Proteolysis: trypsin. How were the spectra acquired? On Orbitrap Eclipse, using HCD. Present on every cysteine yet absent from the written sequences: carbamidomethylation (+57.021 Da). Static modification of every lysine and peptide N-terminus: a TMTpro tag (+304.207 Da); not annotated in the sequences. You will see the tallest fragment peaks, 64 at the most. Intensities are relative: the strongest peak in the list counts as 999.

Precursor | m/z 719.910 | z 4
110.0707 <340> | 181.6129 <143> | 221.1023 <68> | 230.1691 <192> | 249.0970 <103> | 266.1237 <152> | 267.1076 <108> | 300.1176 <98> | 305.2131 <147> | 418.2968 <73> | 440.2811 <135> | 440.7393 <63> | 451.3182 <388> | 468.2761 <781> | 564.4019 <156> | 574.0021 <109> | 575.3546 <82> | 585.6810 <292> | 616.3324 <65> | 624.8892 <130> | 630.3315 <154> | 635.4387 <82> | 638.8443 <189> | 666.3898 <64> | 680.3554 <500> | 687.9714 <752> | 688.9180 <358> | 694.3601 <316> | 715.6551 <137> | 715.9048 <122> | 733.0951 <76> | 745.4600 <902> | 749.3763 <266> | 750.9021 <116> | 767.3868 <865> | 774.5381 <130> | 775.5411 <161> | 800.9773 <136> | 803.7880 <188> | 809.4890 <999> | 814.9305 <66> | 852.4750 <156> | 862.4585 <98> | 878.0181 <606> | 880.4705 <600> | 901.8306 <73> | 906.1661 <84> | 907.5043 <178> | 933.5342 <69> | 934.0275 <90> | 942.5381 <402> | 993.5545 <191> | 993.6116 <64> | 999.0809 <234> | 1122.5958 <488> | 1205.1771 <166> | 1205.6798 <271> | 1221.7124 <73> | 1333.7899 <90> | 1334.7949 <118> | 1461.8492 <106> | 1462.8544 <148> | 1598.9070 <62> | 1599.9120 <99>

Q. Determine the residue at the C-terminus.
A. Residue: lysine (K).

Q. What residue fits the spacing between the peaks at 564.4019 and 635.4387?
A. gap=71.0368; residue=alanine (A); residue mass=71.0371

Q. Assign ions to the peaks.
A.
imm. H	110.0707
internal-EH-H2O	249.0970
internal-HQ	266.1237
internal-EH	267.1076
internal-PDS	300.1176
whole tag	305.2131
a1	440.2811
y1	451.3182
b1	468.2761
y2	564.4019
y7++	575.3546
y12+++	585.6810
y8++	624.8892
b8++	630.3315
y3	635.4387
y14+++	666.3898
b3	680.3554
y9++	688.9180
b9++	694.3601
precursor-NH3++++	715.6551
precursor-NH3++++ iso1	715.9048
y16+++	733.0951
y10++	745.4600
b4-H2O	749.3763
b10++	750.9021
b4	767.3868
y11-NH3++	800.9773
y18+++	803.7880
y11++	809.4890
b11++	814.9305
a5	852.4750
b5-H2O	862.4585
y12++	878.0181
b5	880.4705
y13-H2O++	933.5342
y13-NH3++	934.0275
y13++	942.5381
b6	993.5545
y14++	999.0809
b7	1122.5958
y18++	1205.1771
y18++ iso1	1205.6798

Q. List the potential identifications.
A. YPDSILEHQIQVRPFNALK [confident]

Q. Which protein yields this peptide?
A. DNA replication licensing factor MCM4 (MCM4, P33991), residues 249 to 267.

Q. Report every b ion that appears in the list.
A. b1, b3, b4, b5, b6, b7, b8, b9, b10 and b11.

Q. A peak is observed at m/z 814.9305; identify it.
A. The peak at m/z 814.9305 is the ion b11++, which here means the first 11 residues (YPDSILEHQIQ), charge 2+.